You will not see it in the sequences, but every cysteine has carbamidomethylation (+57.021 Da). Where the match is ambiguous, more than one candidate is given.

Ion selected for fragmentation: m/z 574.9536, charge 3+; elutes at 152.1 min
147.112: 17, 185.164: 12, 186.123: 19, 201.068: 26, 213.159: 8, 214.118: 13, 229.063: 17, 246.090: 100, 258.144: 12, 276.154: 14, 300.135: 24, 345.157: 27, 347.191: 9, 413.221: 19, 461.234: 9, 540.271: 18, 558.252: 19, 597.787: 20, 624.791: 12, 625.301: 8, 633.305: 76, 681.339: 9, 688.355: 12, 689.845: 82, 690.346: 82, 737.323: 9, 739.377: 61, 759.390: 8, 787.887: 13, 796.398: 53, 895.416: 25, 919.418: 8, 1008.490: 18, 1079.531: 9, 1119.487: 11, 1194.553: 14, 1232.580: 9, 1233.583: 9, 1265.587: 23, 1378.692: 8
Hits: none found
Neutral mass: 1721.839 Da

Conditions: The material is from Caenorhabditis elegans. The sample: material: whole body; genotype: wild type; treatment: Pseudomonas lurida MYb11; time: 12 h post L4 (young adult); medium: peptone-free medium plates. Cleavage enzyme: trypsin. MS/MS on Orbitrap Fusion Lumos, fragmentation by HCD.